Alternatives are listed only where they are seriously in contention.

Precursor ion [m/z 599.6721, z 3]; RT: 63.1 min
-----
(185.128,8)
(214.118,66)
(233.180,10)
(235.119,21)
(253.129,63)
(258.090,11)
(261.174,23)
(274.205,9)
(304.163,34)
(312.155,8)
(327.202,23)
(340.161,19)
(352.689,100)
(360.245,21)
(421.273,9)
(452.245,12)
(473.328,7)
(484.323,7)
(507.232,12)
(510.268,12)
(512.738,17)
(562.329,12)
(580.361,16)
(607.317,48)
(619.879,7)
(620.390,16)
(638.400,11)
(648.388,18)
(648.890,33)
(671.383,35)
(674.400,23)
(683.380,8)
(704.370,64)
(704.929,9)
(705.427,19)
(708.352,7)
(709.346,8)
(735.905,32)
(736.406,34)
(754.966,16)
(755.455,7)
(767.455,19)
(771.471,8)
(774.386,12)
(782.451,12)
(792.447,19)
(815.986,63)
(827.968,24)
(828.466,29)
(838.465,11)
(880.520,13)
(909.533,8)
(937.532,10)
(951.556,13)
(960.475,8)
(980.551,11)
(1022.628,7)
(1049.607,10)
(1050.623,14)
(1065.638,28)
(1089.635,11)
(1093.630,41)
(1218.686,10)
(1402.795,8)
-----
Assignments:
int(AL) 185.128
b2 214.118
y2-H2O 235.119
y2 253.129
y6++ 304.163
b3 327.202
y3 340.161
y7++ 352.689
y5 510.268
y6 607.317
y13++ 671.383
y7 704.370
y14++ 735.905
y14++ iso1 736.406
b7 782.451
y15++ 792.447
y16++ 827.968
y16++ iso1 828.466
b9 980.551
a10 1065.638
b10 1093.630
ID: [Carbamyl]-VALEGLRPTIPPGISPH (confidence 99%)
Modifications: carbamylation on the N-terminus
Error: +0.0 ppm
Share of listed intensity explained: 55%
Bonds covered: 11 of 16
Protein match: Scaffold protein ILK (ILK, Q13418)
Measured neutral mass: 1795.994 Da
Residues whose order the peaks leave open: G5-R7, P8-T9, G13-I14, P16-H17

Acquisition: Sample origin: Homo sapiens. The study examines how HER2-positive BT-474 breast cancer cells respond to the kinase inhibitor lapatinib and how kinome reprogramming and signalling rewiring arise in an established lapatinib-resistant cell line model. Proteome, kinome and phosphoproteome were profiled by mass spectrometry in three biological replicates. Recorded for this sample: strain: BT-474; material: cultured breast cancer cells; extract: full proteome, hydrophilic strong anion exchange fractionation; fraction: 4. Fragmented using HCD.